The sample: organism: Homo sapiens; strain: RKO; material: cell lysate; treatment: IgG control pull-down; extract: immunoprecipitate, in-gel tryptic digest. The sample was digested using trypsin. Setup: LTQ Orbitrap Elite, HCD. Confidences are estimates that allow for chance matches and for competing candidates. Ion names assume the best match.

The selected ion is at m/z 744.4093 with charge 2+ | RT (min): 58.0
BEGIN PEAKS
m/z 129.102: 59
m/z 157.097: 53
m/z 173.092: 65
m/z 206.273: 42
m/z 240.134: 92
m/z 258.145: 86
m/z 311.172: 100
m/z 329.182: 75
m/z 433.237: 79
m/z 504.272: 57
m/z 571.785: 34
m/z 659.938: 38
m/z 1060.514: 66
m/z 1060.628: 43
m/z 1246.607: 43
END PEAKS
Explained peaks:
* 433.237 = y5
* 504.272 = y6 +A
* 157.097 = b2 +GV
* 258.145 = b3 +T
* 329.182 = b4 +A
* 240.134 = b3-H2O
* 311.172 = b4-H2O
* 129.102 = a2
* 173.092 = int(TA)
Shortlist:
* GVTAVSADGLLAGGATK (90%)
Modifications: none
Matched intensity: 71%
Neutral mass: 1486.804 Da
Order taken from the database: G1-V2, V5-L11, G13-K17